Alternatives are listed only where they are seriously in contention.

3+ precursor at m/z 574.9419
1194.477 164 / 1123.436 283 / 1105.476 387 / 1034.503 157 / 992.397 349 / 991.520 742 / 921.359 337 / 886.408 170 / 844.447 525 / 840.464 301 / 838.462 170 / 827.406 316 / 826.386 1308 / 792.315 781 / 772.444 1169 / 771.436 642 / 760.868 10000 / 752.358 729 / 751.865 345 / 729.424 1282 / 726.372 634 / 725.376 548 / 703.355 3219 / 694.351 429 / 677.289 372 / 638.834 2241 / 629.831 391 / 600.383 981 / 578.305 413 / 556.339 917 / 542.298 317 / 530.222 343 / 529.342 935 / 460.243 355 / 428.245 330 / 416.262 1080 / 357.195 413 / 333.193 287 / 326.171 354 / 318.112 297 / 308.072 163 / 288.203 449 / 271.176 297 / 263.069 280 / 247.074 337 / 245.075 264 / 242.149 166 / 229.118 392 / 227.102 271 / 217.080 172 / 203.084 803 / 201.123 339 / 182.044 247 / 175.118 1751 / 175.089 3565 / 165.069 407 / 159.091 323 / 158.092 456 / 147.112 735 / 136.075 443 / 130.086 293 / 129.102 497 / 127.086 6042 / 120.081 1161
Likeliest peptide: AMDEERFDEAIQLR
Probability correct: 99%
Alternative assignments: none in contention
Theoretical neutral mass: 1721.8043 Da
Error: -0.2 ppm
Intensity explained: 63%
Backbone bonds with an ion: 12 of 13
Protein match: ATP-dependent 6-phosphofructokinase, liver type (Pfkl, P12382)
Position in protein: 361-374
Order not fixed by the main ion series: E5-R6
Assigned peaks:
1194.477 164 = b10 / 1123.436 283 = b9 / 1105.476 387 = n/a / 1034.503 157 = n/a / 992.397 349 = n/a / 991.520 742 = y8 / 921.359 337 = n/a / 886.408 170 = n/a / 844.447 525 = y7 / 840.464 301 = n/a / 838.462 170 = n/a / 827.406 316 = n/a / 826.386 1308 = y13++ / 792.315 781 = n/a / 772.444 1169 = n/a / 771.436 642 = n/a / 760.868 10000 = y12++ / 752.358 729 = y12-NH3++ / 751.865 345 = y12-H2O++ / 729.424 1282 = y6 / 726.372 634 = n/a / 725.376 548 = n/a / 703.355 3219 = y11++ / 694.351 429 = y11-H2O++ / 677.289 372 = n/a / 638.834 2241 = y10++ / 629.831 391 = y10-H2O++ / 600.383 981 = y5 / 578.305 413 = n/a / 556.339 917 = n/a / 542.298 317 = n/a / 530.222 343 = DEER internal / 529.342 935 = y4 / 460.243 355 = n/a / 428.245 330 = n/a / 416.262 1080 = y3 / 357.195 413 = n/a / 333.193 287 = n/a / 326.171 354 = n/a / 318.112 297 = b3 / 308.072 163 = n/a / 288.203 449 = y2 / 271.176 297 = y2-NH3 / 263.069 280 = n/a / 247.074 337 = MD internal / 245.075 264 = DE internal / 242.149 166 = IQ internal / 229.118 392 = n/a / 227.102 271 = n/a / 217.080 172 = DE-CO internal / 203.084 803 = b2 / 201.123 339 = n/a / 182.044 247 = n/a / 175.118 1751 = y1 / 175.089 3565 = a2 / 165.069 407 = n/a / 159.091 323 = n/a / 158.092 456 = y1-NH3 / 147.112 735 = n/a / 136.075 443 = n/a / 130.086 293 = n/a / 129.102 497 = n/a / 127.086 6042 = n/a / 120.081 1161 = F immonium

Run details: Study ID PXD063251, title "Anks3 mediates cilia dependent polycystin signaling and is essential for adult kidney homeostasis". The sample originates from Mus musculus. The study asks how Anks3 mediates cilia-dependent polycystin signaling in the kidney. Anks3 was immunoprecipitated from primary kidney cell cultures of an inducible Pkd1 conditional mouse line, with (Pkd1 knockout) or without (wild type) in vitro doxycycline induction, three mice each. The Anks3 interactors and phosphorylation changes were compared by label-free proteomics. Conditions of this sample: strain: Pkd1 flox/flox; Pax8rtTA; TetOCre; material: primary kidney cell culture; extract: anti-Anks3 immunoprecipitate, 75 kDa gel band. The digest was prepared with trypsin. Instrument | Q Exactive Plus.